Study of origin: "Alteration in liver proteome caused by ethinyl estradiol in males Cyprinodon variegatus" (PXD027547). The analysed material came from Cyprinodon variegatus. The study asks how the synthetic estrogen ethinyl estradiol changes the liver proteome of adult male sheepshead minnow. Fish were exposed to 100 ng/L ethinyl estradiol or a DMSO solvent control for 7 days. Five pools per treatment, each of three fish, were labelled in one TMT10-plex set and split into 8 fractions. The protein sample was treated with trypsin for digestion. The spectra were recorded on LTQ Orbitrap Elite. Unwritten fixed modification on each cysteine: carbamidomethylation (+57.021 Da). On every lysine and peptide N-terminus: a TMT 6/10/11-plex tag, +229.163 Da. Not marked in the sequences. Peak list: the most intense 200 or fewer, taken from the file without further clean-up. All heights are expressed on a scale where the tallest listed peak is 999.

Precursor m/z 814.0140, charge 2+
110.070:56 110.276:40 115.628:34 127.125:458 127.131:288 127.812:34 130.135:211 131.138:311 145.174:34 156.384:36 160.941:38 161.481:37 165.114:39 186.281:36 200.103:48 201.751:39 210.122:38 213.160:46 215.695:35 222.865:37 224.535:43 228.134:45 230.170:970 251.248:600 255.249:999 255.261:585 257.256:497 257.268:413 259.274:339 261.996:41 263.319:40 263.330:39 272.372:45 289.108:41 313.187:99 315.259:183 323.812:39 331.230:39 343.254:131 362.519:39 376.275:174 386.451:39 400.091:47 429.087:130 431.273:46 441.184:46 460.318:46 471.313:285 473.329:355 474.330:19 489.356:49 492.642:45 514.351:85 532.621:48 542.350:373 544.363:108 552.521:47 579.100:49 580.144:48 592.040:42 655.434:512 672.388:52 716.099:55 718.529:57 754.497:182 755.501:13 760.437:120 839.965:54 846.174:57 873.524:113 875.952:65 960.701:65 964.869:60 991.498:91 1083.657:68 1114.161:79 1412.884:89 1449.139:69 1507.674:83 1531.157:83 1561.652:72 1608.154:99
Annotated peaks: y1 +K at 376.275; y2 +P at 473.329; y3 +A at 544.363; y5 +SE at 760.437; y6 +L at 873.524; b1 +L at 343.254; b2 +Q at 471.313; b3 +A at 542.350; b4 +L at 655.434; b5 +V at 754.497; b8 +LSE at 1083.657; a1 at 315.259; a3 at 514.351; QAL internal at 313.187; whole tag at 230.170; tag reporter at 127.125; tag reporter at 127.131; tag reporter at 130.135; tag reporter at 131.138; y2 isotope at 474.330; b5 isotope at 755.501
Interpretation: LQALVLSEAPK 99%
Mods: only the fixed ones | Elemental formula: C69[13C]8H133N15[15N]2O20 | Theoretical neutral mass: 1626.0122 Da | Error: +0.8 ppm | Backbone bonds with an ion: 9 of 10 | Measured neutral mass: 1626.013 Da | Order not shown by the fragments: S7-E8